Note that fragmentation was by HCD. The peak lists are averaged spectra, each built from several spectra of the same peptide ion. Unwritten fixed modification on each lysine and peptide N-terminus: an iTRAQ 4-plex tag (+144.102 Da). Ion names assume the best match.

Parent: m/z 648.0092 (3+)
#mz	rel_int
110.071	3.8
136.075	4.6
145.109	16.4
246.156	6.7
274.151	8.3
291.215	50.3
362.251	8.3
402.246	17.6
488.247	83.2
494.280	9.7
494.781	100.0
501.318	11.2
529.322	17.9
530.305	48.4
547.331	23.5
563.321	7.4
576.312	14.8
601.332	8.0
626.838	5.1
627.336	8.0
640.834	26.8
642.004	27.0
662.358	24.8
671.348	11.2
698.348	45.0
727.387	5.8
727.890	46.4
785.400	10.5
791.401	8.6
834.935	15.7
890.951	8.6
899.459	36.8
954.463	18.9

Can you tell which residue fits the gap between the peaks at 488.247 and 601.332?
The gap is 113.085, which matches leucine or isoleucine (L/I), residue mass 113.084.

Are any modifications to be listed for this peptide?
No, nothing to report.

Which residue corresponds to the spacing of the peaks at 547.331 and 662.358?
For a gap of 115.027, the match is aspartate (D), with residue mass 115.027.

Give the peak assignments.
y1 +K 291.215, y3 +QQ 547.331, y4 +D 662.358, y5 +E 791.401, y6 +Y 954.463, y8++ +KD 671.348, y9++ +L 727.890, y10++ +D 785.400, y11++ +V 834.935, b1 +E 274.151, b3 +VD 488.247, b4 +L 601.332, b6++ +KD 494.781, b7++ +Y 576.312, b8++ +E 640.834, b9++ +D 698.348, y2-NH3 402.246, y3-H2O 529.322, y3-NH3 530.305, a1 246.156, p-H2O+++ 642.004, internal DLK 501.318, imm. Y 136.075, cleaved tag 145.109

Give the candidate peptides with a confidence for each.
1. EVDLKDYEDQQK, 0.99

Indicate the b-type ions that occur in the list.
b1, b3, b4, b6, b7, b8 and b9.

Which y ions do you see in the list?
y1, y3, y4, y5, y6, y8, y9, y10 and y11.

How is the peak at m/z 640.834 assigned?
The ion b8++ gives the peak at m/z 640.834; it corresponds to the first 8 residues (EVDLKDYE), charge 2+.